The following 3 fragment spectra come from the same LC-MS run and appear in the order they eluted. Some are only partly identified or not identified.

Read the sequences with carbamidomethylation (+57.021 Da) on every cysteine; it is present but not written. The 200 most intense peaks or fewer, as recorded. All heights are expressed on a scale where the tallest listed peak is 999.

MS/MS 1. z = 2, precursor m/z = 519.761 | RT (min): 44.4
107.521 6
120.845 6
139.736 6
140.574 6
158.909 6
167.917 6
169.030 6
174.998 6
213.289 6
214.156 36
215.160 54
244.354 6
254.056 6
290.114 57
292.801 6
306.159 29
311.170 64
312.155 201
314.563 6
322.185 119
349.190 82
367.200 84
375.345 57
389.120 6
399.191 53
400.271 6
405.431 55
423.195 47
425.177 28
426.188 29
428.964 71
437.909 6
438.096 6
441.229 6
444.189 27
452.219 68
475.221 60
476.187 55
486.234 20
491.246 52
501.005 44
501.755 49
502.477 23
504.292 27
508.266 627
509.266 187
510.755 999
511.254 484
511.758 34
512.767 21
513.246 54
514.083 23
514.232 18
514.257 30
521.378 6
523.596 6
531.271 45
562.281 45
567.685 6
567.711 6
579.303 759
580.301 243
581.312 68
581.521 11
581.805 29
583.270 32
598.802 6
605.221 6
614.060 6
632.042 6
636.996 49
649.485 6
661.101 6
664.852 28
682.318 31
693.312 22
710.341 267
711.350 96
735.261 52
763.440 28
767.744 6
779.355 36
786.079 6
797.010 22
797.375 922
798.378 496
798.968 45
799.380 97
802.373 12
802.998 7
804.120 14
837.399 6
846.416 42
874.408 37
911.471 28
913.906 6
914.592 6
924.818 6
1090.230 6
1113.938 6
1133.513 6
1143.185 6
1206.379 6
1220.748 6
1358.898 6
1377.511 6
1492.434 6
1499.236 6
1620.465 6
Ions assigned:
322.185 → y_2
508.266 → y_3
579.303 → y_4
710.341 → y_5
797.375 → y_6
399.191 → y_6++
562.281 → y_4-NH3
693.312 → y_5-NH3
311.170 → b_3-H2O
312.155 → b_3-NH3
513.246 → b_5-H2O
514.232 → b_5-NH3
214.156 → a_2
510.755 → prec-H2O++
290.114 → int(SMA)
509.266 → y_3 isotope
511.254 → prec-H2O++ isotope
511.758 → prec-H2O++ 2nd isotope
580.301 → y_4 isotope
711.350 → y_5 isotope
798.378 → y_6 isotope
799.380 → y_6 2nd isotope
Assignment: QISMAWFR (strong, 95%)
Modified residues: none; Precursor neutral mass: 1037.507 Da

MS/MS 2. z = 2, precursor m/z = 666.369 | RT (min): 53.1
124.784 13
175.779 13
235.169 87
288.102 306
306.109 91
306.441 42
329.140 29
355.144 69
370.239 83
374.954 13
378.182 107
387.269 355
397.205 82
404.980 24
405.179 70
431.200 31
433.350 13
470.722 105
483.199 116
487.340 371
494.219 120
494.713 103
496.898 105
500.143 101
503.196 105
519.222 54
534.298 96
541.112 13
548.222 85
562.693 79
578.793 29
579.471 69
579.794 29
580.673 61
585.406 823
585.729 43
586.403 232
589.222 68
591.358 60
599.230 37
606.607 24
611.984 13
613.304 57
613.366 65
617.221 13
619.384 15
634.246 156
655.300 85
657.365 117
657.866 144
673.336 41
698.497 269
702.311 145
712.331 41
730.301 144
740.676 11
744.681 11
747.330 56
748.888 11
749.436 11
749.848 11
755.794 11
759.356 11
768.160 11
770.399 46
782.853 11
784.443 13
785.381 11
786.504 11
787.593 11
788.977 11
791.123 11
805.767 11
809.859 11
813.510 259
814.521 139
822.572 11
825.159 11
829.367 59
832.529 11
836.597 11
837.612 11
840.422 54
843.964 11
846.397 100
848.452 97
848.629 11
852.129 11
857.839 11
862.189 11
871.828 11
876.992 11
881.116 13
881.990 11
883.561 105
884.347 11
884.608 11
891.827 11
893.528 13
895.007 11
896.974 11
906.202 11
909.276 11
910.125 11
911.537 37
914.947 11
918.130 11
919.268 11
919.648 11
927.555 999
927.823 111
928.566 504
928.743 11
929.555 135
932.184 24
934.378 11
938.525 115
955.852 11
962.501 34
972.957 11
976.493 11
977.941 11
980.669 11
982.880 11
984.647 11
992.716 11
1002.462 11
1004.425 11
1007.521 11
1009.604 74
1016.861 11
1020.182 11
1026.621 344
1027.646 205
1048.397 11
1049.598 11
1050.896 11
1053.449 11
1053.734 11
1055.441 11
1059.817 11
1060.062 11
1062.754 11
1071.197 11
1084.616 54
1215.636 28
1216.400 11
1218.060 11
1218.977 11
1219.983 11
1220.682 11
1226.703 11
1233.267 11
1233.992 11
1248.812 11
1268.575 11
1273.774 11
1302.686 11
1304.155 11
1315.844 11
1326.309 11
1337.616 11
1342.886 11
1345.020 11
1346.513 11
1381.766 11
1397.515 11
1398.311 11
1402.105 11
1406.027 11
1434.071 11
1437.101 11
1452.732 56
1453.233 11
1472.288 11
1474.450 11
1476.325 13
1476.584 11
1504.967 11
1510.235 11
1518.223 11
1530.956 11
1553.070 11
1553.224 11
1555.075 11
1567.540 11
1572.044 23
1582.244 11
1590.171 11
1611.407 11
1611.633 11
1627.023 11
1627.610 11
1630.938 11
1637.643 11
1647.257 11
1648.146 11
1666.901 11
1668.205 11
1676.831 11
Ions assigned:
387.269 → y_3
585.406 → y_5
698.497 → y_6
813.510 → y_7
927.555 → y_8
1026.621 → y_9
306.109 → b_3
405.179 → b_4
519.222 → b_5
634.246 → b_6
747.330 → b_7
846.397 → b_8
370.239 → y_3-NH3
1009.604 → y_9-NH3
1226.703 → y_11-H2O
288.102 → b_3-H2O
617.221 → b_6-NH3
730.301 → b_7-NH3
829.367 → b_8-NH3
657.365 → prec-H2O++
657.866 → prec-H2O++ isotope
928.566 → y_8 isotope
Assignment: SSMVNDLVVLVR (strong, 95%)
Modified residues: none; Precursor neutral mass: 1330.723 Da

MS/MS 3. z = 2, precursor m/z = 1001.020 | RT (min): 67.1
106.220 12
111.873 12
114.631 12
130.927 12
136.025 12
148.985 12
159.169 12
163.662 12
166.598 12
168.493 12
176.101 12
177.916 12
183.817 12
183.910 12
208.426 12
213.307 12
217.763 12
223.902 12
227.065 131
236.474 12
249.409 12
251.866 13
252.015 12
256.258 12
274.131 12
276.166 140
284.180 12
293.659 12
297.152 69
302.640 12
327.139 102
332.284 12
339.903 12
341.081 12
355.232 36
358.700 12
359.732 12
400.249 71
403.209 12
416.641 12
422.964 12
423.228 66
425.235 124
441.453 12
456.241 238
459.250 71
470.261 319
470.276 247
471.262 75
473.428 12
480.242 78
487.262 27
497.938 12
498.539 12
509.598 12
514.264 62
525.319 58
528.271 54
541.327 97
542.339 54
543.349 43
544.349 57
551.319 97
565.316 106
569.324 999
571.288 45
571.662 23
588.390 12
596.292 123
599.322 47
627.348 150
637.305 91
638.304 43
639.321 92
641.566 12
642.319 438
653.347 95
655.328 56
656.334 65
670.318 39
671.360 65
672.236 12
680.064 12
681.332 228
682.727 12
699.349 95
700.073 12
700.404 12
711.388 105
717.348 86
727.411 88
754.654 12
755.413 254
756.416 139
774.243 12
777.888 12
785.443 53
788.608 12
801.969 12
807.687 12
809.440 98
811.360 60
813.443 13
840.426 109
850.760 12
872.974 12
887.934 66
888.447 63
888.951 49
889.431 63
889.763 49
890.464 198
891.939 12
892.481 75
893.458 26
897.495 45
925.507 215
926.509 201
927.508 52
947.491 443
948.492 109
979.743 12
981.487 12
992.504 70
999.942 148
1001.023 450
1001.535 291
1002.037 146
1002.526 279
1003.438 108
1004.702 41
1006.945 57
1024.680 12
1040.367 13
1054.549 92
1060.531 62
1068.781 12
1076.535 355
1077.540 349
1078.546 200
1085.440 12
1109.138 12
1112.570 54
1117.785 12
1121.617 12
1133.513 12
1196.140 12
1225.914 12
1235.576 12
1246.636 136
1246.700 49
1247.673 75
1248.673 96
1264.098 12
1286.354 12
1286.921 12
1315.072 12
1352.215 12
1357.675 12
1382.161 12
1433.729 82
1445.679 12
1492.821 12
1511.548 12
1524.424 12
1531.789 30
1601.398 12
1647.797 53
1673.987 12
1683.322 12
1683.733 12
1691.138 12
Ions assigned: no ion series assigned
Assignment: none found
Precursor neutral mass: 2000.025 Da

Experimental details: Peptides were generated by digestion with trypsin. Tandem mass spectra were obtained on maXis.